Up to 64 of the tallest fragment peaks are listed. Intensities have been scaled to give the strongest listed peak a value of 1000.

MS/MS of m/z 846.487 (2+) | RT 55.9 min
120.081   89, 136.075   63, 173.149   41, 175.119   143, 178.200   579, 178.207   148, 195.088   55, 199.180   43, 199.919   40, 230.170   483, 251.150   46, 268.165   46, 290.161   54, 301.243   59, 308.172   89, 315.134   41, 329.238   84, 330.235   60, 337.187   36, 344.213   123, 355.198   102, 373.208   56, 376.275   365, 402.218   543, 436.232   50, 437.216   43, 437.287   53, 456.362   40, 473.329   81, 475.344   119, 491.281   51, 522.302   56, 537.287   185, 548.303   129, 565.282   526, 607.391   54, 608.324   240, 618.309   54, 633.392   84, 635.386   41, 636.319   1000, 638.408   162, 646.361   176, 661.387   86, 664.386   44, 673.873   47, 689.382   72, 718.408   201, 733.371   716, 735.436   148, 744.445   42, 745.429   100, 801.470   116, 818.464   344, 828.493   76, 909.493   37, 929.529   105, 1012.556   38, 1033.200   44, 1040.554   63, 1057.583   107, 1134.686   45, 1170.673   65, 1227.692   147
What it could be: {"LTLHGLQQYYVK(+229.16)": "firm"}
Formula: C77[13C]4H127N18[15N]O20; Backbone bonds with an ion: 8 of 11; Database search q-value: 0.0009; Order taken from the database: L1-H4
Peaks accounted for: 230.17 whole tag | 376.28 y1 | 638.41 y3 | 1227.69 y8 | 475.34 y2 | 801.47 y4 | 1057.58 y6 | 929.53 y5 | 745.43 b7-18 | 1170.67 y7 | 136.08 immonium Y | 1040.55 y6-17 | 522.30 b5 | 607.39 a6 | 635.39 b6

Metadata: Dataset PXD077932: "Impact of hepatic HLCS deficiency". The specimen is from Mus musculus. Experimental condition: run type: fraction series; material: liver; genotype: Hlcs floxed; time: 24 h fasted; tmt mix: eGFP-injected control and iCre-injected Hlcs liver knockout; fraction: 7. The protein sample was treated with trypsin for digestion. Instrument = Orbitrap Fusion Lumos; fragmentation = HCD.